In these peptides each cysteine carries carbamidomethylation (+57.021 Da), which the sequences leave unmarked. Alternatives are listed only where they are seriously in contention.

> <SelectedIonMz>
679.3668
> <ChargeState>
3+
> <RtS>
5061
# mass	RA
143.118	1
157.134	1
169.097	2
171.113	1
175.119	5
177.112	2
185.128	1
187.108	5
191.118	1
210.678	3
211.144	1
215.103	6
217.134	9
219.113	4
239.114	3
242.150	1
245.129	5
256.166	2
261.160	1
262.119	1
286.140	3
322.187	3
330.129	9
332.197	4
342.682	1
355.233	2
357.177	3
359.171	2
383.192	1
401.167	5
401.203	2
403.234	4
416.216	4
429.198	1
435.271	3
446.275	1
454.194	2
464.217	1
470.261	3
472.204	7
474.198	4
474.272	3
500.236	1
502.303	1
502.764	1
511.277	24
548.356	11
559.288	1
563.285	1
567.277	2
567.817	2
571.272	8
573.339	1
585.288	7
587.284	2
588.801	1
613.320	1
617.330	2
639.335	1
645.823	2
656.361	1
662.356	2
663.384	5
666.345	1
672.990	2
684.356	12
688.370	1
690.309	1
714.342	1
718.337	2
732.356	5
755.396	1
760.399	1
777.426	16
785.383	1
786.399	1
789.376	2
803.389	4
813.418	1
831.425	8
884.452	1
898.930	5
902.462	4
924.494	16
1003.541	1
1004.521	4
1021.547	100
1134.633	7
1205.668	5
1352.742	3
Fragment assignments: 143.118 -> VA-28 internal | 157.134 -> AL-28 internal | 171.113 -> VA internal | 175.119 -> y(1) | 185.128 -> AL internal | 187.108 -> a(2) | 191.118 -> FA-28 internal | 211.144 -> LP internal | 215.103 -> b(2) | 217.134 -> PF-28 internal | 219.113 -> FA internal | 242.150 -> VAA internal | 245.129 -> PF internal | 256.166 -> AAL internal | 261.160 -> LF internal | 262.119 -> FN internal | 286.140 -> DVA internal | 322.187 -> y(2) | 330.129 -> b(3) | 332.197 -> y(5)^2+ | 355.233 -> VAAL internal | 357.177 -> DVAA internal | 359.171 -> PFN internal | 401.167 -> DDVA internal | 401.203 -> a(4) | 403.234 -> AALF internal | 429.198 -> b(4) | 435.271 -> y(3) | 474.198 -> PFND internal | 500.236 -> b(5) | 502.764 -> y(8)-17^2+ | 511.277 -> y(8)^2+ | 548.356 -> y(4) | 567.817 -> y(9)^2+ | 571.272 -> b(6) | 587.284 -> PFNDL internal | 656.361 -> a(7) | 663.384 -> y(5) | 666.345 -> b(7)-18 | 684.356 -> b(7) | 760.399 -> y(6)-17 | 777.426 -> y(6) | 813.418 -> b(8)-18 | 831.425 -> b(8) | 884.452 -> b(9)-18 | 902.462 -> b(9) | 924.494 -> y(7) | 1003.541 -> y(8)-18 | 1004.521 -> y(8)-17 | 1021.547 -> y(8) | 1134.633 -> y(9) | 1205.668 -> y(10) | 1352.742 -> y(11)
Candidate: VDDVAALFALPFNDLLFR
Certainty: secure
Other contenders: none close
Modifications: none
Elemental formula: C97H146N22O26
Monoisotopic mass: 2035.0779 Da
Precursor error: +0.3 ppm
Precursor neutral mass: 2035.079 Da

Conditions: Sample origin: Cupriavidus necator H16. Recorded for this sample: strain: H16 (DSM 428); genome: GCA_000009285.2; material: whole cells; setting: chemostat steady state; medium: minimal medium, ammonium limitation (fructose carbon source); dilution rate: 0.25 per hour. Digested with trypsin. These are HCD spectra acquired on Q Exactive HF.